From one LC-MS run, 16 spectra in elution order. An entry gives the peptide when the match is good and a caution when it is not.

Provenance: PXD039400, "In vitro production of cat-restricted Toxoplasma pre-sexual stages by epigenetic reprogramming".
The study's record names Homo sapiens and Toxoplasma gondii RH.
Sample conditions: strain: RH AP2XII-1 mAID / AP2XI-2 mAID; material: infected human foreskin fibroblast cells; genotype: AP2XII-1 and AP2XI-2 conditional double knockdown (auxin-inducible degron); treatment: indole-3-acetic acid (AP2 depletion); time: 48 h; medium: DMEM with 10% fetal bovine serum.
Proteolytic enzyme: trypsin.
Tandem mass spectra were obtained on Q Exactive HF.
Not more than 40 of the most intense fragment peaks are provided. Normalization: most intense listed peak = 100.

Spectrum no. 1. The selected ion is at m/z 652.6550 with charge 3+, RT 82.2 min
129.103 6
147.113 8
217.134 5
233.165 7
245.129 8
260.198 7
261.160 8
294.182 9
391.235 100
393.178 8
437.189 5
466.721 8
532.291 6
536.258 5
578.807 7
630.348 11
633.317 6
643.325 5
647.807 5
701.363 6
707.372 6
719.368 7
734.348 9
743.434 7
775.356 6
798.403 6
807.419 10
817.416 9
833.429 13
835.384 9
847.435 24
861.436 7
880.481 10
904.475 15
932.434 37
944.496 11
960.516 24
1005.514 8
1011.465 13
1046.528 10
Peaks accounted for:
| m/z | ion |
|---|---|
| 147.113 | y1+ |
| 260.198 | y2+ |
| 807.419 | y7+ |
| 944.496 | y8+ |
| 437.189 | b4+ |
| 536.258 | b5+ |
| 1011.465 | b9+ |
| 129.103 | y1-H2O+ |
| 630.348 | y6-CH4SO+ |
| 743.434 | y7-CH4SO+ |
| 775.356 | b7-H2O+ |
Interpretation: NAHNVEQAFHIM(ox)ASEIK at M+1
Probability: 90%
Intensity explained: 19%; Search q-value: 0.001

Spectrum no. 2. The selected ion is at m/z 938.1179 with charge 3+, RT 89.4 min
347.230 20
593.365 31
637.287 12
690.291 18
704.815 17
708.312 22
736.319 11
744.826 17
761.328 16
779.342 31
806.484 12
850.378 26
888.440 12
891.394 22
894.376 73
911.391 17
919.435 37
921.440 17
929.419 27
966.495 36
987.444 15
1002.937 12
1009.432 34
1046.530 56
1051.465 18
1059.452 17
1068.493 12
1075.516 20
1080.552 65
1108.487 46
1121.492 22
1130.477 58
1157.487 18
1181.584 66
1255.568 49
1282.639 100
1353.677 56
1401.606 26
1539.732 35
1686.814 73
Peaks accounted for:
| m/z | ion |
|---|---|
| 347.230 | y3+ |
| 593.365 | y5+ |
| 806.484 | y7+ |
| 966.495 | y8+ |
| 1080.552 | y9+ |
| 1181.584 | y10+ |
| 1282.639 | y11+ |
| 1353.677 | y12+ |
| 1539.732 | y14+ |
| 1686.814 | y15+ |
| 708.312 | b7+ |
| 779.342 | b8+ |
| 894.376 | b9+ |
| 1059.452 | b20++ |
| 690.291 | b7-H2O+ |
| 761.328 | b8-H2O+ |
Interpretation: NPSHSNAADKTFGEATTNC(cam)NVFVTVK at M+3
Probability: 99%
Intensity explained: 53%; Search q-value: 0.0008

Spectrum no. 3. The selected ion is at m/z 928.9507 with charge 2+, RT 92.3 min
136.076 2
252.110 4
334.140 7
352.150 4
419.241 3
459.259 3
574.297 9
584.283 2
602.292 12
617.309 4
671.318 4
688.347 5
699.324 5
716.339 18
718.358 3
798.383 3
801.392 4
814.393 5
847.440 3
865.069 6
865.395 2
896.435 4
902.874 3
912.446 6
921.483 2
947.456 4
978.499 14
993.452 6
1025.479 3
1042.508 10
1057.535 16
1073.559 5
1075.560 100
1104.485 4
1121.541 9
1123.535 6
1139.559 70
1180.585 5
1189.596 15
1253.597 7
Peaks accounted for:
| m/z | ion |
|---|---|
| 798.383 | y6+ |
| 1042.508 | y8+ |
| 1139.559 | y9+ |
| 1253.597 | y10+ |
| 352.150 | b3+ |
| 602.292 | b5+ |
| 716.339 | b6+ |
| 459.259 | y4-CH4SO+ |
| 1025.479 | y8-NH3+ |
| 1075.560 | y9-CH4SO+ |
| 1121.541 | y9-H2O+ |
| 1189.596 | y10-CH4SO+ |
| 334.140 | b3-H2O+ |
| 584.283 | b5-H2O+ |
| 574.297 | a5+ |
| 688.347 | a6+ |
| 617.309 | PPFFQ internal |
| 718.358 | PPFFQT internal |
| 136.076 | Y immonium |
Interpretation: STYIHNPPFFQTM(ox)QK at M+2
Probability: 90%
Intensity explained: 72%; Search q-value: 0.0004; Organism: Toxoplasma gondii

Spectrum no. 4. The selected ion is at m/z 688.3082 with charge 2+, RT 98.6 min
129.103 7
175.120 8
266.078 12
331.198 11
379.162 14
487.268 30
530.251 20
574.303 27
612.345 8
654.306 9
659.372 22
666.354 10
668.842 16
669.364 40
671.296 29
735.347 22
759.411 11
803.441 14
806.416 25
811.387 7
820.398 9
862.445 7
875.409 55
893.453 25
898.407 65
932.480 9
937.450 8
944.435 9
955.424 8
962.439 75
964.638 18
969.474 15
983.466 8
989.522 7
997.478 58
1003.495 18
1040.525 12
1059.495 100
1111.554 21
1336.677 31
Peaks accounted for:
| m/z | ion |
|---|---|
| 487.268 | y4+ |
| 574.303 | y5+ |
| 875.409 | y7+ |
| 962.439 | y8+ |
| 1059.495 | y9+ |
| 530.251 | y9++ |
| 129.103 | y1-H2O+ |
| 944.435 | y8-H2O+ |
Interpretation: EGEPSWDSPWGK at M+1
Probability: 90%
Intensity explained: 36%; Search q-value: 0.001

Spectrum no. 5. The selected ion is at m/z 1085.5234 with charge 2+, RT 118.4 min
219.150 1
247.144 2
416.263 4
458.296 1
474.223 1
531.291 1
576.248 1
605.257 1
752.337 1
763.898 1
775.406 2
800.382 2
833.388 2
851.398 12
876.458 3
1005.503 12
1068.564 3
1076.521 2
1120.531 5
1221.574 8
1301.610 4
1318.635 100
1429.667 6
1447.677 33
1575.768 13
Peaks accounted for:
| m/z | ion |
|---|---|
| 416.263 | y3+ |
| 531.291 | y4+ |
| 775.406 | y6+ |
| 876.458 | y7+ |
| 1005.503 | y8+ |
| 1120.531 | y9+ |
| 1221.574 | y10+ |
| 1318.635 | y11+ |
| 1447.677 | y12+ |
| 1575.768 | y13+ |
| 247.144 | b2+ |
| 851.398 | b7+ |
| 1301.610 | y11-NH3+ |
| 1429.667 | y12-H2O+ |
| 576.248 | b5-H2O+ |
| 833.388 | b7-H2O+ |
| 219.150 | a2+ |
Interpretation: VFMSEKEPTDETMLDLQR at M+1
Probability: 99%
Intensity explained: 94%; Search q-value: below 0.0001; Organism: Toxoplasma gondii

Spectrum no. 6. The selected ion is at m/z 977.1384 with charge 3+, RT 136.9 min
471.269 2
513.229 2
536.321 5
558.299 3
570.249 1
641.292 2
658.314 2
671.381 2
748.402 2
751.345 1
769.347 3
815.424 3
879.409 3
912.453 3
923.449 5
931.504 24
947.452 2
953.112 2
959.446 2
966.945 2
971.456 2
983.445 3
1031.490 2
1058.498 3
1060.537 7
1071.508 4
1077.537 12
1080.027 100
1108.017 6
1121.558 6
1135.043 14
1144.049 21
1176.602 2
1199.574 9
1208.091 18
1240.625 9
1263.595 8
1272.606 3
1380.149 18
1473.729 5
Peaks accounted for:
| m/z | ion |
|---|---|
| 536.321 | y4+ |
| 748.402 | y6+ |
| 1077.537 | y9+ |
| 1176.602 | y10+ |
| 1473.729 | y13+ |
| 815.424 | y14++ |
| 923.449 | y16++ |
| 1031.490 | y18++ |
| 1080.027 | y19++ |
| 1144.049 | y20++ |
| 1208.091 | y21++ |
| 1380.149 | y24++ |
| 513.229 | b5+ |
| 641.292 | b6+ |
| 769.347 | b7+ |
| 1071.508 | y19-NH3++ |
| 1135.043 | y20-H2O++ |
| 1199.574 | y21-NH3++ |
| 1263.595 | y22-NH3++ |
| 751.345 | b7-H2O+ |
| 570.249 | PSEQQ internal |
Interpretation: APSEQQQPSESERPAEVPMTPDFLTR at M+2
Probability: 90%
Intensity explained: 73%; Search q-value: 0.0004; Organism: Toxoplasma gondii

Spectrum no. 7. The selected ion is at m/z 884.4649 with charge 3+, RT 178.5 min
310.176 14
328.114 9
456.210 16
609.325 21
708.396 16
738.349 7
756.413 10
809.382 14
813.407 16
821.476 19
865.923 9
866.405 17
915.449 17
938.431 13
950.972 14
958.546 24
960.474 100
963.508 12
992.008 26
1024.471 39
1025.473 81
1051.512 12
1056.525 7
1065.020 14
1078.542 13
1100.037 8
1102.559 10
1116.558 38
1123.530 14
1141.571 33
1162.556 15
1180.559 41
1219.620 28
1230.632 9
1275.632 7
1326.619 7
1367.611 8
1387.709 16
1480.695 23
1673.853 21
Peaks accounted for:
| m/z | ion |
|---|---|
| 310.176 | y2+ |
| 609.325 | y5+ |
| 708.396 | y6+ |
| 821.476 | y7+ |
| 958.546 | y8+ |
| 1387.709 | y12+ |
| 992.008 | y18++ |
| 1219.620 | y22++ |
| 813.407 | y22+++ |
| 915.449 | b17++ |
| 1162.556 | y21-NH3++ |
| 328.114 | PDD internal |
| 456.210 | PDDK internal |
Interpretation: VLPDDKPNAEAINSDLHLVAIDYK at M+1
Probability: 90%
Intensity explained: 29%; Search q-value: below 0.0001

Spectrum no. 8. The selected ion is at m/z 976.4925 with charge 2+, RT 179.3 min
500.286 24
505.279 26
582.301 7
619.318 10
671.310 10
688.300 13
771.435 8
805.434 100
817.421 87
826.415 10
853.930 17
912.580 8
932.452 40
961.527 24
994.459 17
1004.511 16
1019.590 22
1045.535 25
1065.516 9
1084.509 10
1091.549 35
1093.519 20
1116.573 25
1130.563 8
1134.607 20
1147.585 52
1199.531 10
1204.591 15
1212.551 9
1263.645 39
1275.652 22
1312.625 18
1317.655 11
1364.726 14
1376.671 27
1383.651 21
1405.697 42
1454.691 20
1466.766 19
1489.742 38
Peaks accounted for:
| m/z | ion |
|---|---|
| 505.279 | y4+ |
| 619.318 | y5+ |
| 817.421 | y7+ |
| 932.452 | y8+ |
| 1045.535 | y9+ |
| 1116.573 | y10+ |
| 1263.645 | y11+ |
| 1489.742 | y13+ |
| 671.310 | b6-NH3+ |
Interpretation: LFSNPEFAIDPTNPNFK at M+1
Probability: 98%
Intensity explained: 32%; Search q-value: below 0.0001; Organism: Toxoplasma gondii

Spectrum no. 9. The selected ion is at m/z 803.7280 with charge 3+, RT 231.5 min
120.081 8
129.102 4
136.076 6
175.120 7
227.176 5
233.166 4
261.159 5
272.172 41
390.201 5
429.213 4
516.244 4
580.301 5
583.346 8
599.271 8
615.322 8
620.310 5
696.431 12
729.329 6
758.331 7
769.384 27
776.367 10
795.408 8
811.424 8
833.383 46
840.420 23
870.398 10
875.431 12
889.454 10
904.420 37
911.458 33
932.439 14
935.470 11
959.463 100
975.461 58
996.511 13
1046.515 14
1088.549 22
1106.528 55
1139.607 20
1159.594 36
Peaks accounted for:
| m/z | ion |
|---|---|
| 175.120 | y1+ |
| 272.172 | y2+ |
| 516.244 | y4+ |
| 776.367 | y6+ |
| 833.383 | y7+ |
| 904.420 | y8+ |
| 975.461 | y9+ |
| 227.176 | b2+ |
| 583.346 | b5+ |
| 696.431 | b6+ |
| 1159.594 | b10+ |
| 769.384 | y7-CH4SO+ |
| 840.420 | y8-CH4SO+ |
| 911.458 | y9-CH4SO+ |
| 136.076 | Y immonium |
Interpretation: LLVEQLYDNAC(cam)IAAGIM(ox)EDPR at M+2
Probability: 95%
Intensity explained: 49%; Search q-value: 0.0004; Organism: Toxoplasma gondii

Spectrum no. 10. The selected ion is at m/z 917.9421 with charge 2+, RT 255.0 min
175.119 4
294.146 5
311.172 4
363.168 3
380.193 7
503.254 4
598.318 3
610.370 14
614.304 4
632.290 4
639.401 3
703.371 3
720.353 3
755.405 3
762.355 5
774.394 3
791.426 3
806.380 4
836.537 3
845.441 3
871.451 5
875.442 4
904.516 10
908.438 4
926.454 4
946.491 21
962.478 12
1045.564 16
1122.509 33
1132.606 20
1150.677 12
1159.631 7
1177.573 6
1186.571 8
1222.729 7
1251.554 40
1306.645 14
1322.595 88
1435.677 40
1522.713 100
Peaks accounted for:
| m/z | ion |
|---|---|
| 175.119 | y1+ |
| 762.355 | y6+ |
| 875.442 | y7+ |
| 962.478 | y8+ |
| 1122.509 | y9+ |
| 1251.554 | y10+ |
| 1322.595 | y11+ |
| 1435.677 | y12+ |
| 1522.713 | y13+ |
| 311.172 | b3+ |
| 294.146 | b3-NH3+ |
| 380.193 | b4-H2O+ |
| 908.438 | parent-NH3++ |
Interpretation: NPVSIAEC(cam)SLEELTDR at M+2
Probability: 99%
Intensity explained: 64%; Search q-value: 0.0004; Organism: Toxoplasma gondii

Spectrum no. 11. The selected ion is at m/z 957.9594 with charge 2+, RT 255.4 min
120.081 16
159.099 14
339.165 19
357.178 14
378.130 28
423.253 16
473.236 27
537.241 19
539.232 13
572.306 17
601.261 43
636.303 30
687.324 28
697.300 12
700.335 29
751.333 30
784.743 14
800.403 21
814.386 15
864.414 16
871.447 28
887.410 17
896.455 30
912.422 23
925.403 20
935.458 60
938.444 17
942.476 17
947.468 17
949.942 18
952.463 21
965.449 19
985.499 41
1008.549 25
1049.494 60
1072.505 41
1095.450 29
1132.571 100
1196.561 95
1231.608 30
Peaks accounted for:
| m/z | ion |
|---|---|
| 537.241 | y4+ |
| 636.303 | y5+ |
| 751.333 | y6+ |
| 864.414 | y7+ |
| 935.458 | y8+ |
| 1049.494 | y9+ |
| 1196.561 | y10+ |
| 357.178 | b3+ |
| 473.236 | y4-CH4SO+ |
| 572.306 | y5-CH4SO+ |
| 985.499 | y9-CH4SO+ |
| 1132.571 | y10-CH4SO+ |
| 339.165 | b3-H2O+ |
| 601.261 | b5-H2O+ |
| 700.335 | b6-H2O+ |
| 378.130 | DFD internal |
| 120.081 | F immonium |
Interpretation: QLDFDVFNALDVM(ox)ENK at M+1
Probability: 99%
Intensity explained: 57%; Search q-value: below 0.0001; Organism: Toxoplasma gondii

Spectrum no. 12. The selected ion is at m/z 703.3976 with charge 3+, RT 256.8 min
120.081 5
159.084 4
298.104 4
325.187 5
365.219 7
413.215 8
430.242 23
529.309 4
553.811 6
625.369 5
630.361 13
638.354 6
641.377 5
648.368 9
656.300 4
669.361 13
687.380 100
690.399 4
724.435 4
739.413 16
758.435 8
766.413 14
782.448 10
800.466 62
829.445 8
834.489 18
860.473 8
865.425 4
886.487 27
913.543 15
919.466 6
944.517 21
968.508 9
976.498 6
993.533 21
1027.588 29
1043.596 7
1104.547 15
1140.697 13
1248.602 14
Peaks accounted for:
| m/z | ion |
|---|---|
| 430.242 | y4+ |
| 529.309 | y5+ |
| 630.361 | y6+ |
| 687.380 | y7+ |
| 800.466 | y8+ |
| 913.543 | y9+ |
| 1027.588 | y10+ |
| 968.508 | b9+ |
| 413.215 | y4-NH3+ |
| 669.361 | y7-H2O+ |
| 782.448 | y8-H2O+ |
| 690.399 | y13-H2O++ |
| 325.187 | PNL internal |
| 638.354 | PNLLAE internal |
Interpretation: TTPNLLAEQINLLGTVPGTR
Probability: 90%
Intensity explained: 54%; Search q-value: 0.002; Organism: Toxoplasma gondii

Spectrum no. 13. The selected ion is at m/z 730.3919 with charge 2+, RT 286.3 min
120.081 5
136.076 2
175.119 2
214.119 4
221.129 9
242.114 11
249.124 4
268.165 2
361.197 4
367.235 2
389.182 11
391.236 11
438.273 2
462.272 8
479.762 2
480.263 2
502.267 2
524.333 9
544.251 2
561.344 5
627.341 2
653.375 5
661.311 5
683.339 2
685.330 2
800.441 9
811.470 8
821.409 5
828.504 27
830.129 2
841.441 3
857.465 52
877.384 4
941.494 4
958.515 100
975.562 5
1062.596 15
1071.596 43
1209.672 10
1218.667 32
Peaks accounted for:
| m/z | ion |
|---|---|
| 175.119 | y1+ |
| 524.333 | y4+ |
| 653.375 | y5+ |
| 800.441 | y6+ |
| 857.465 | y7+ |
| 958.515 | y8+ |
| 479.762 | y8++ |
| 1071.596 | y9+ |
| 1218.667 | y10+ |
| 242.114 | b3+ |
| 389.182 | b4+ |
| 502.267 | b5+ |
| 941.494 | y8-NH3+ |
| 214.119 | a3+ |
| 120.081 | F immonium |
| 480.263 | y8++ 13C |
Interpretation: (fo)-GGVFLTGFEHLVR
Probability: 70%

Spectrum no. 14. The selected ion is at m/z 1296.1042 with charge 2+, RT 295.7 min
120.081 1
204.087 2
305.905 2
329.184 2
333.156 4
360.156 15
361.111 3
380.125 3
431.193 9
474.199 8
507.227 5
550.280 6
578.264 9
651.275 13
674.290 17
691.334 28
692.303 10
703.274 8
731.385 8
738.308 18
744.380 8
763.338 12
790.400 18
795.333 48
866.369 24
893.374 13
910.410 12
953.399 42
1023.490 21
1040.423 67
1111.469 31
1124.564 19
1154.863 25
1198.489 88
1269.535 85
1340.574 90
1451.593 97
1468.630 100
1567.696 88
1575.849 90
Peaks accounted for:
| m/z | ion |
|---|---|
| 507.227 | y4+ |
| 651.275 | y6+ |
| 738.308 | y7+ |
| 795.333 | y8+ |
| 866.369 | y9+ |
| 953.399 | y10+ |
| 1040.423 | y11+ |
| 1111.469 | y12+ |
| 1198.489 | y13+ |
| 1269.535 | y14+ |
| 1340.574 | y15+ |
| 1468.630 | y16+ |
| 1567.696 | y17+ |
| 333.156 | b3+ |
| 692.303 | b6+ |
| 763.338 | b7+ |
| 910.410 | b8+ |
| 1023.490 | b9+ |
| 329.184 | y3-H2O+ |
| 1451.593 | y16-NH3+ |
| 674.290 | b6-H2O+ |
| 893.374 | b8-NH3+ |
| 360.156 | PFD internal |
| 431.193 | PFDA internal |
| 474.199 | NPFD internal |
| 578.264 | PFDAF internal |
| 120.081 | F immonium |
Interpretation: AFNPFDAFLVQAASASSAGSGSC(cam)EAK at M+1
Probability: 99%
Intensity explained: 81%; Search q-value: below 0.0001; Organism: Toxoplasma gondii

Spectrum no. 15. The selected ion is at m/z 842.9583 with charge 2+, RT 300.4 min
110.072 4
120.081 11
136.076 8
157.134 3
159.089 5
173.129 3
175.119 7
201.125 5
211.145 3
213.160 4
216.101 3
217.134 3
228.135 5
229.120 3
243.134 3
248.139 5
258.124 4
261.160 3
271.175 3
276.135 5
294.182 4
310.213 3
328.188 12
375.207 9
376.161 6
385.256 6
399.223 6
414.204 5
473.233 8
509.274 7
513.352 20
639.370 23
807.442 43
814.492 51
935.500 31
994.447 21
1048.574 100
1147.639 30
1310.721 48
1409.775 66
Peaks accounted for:
| m/z | ion |
|---|---|
| 175.119 | y1+ |
| 807.442 | y6+ |
| 935.500 | y7+ |
| 1048.574 | y8+ |
| 1147.639 | y9+ |
| 1310.721 | y10+ |
| 1409.775 | y11+ |
| 276.135 | b2+ |
| 375.207 | b3+ |
| 376.161 | y2-NH3+ |
| 258.124 | b2-H2O+ |
| 248.139 | a2+ |
| 173.129 | SL-CO internal |
| 201.125 | SL internal |
| 213.160 | VL internal |
| 509.274 | FVYV internal |
| 120.081 | F immonium |
| 136.076 | Y immonium |
Interpretation: QFVYVLQSLTLW(diox)R
Probability: 90%
Intensity explained: 66%; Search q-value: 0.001; Organism: Toxoplasma gondii

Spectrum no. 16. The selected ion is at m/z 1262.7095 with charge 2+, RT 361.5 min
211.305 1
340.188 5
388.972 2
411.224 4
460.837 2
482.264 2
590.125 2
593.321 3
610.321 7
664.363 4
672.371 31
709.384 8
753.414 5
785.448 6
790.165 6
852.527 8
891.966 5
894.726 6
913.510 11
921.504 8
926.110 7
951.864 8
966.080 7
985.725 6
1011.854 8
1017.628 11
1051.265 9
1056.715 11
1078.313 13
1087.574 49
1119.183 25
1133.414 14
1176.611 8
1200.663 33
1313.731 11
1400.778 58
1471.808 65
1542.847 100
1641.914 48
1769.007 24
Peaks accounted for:
| m/z | ion |
|---|---|
| 672.371 | y6+ |
| 785.448 | y7+ |
| 913.510 | y9+ |
| 1087.574 | y11+ |
| 1200.663 | y12+ |
| 1313.731 | y13+ |
| 1400.778 | y14+ |
| 1471.808 | y15+ |
| 1542.847 | y16+ |
| 1641.914 | y17+ |
| 753.414 | b8+ |
| 593.321 | b6-H2O+ |
| 664.363 | b7-H2O+ |
| 340.188 | PEL internal |
| 411.224 | LAPE internal |
| 482.264 | PELAA internal |
| 610.321 | PELAAQ internal |
Interpretation: SLAPELAAQVAASLISSGALPSEALR at M+2
Probability: 90%
Intensity explained: 69%; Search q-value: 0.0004; Organism: Toxoplasma gondii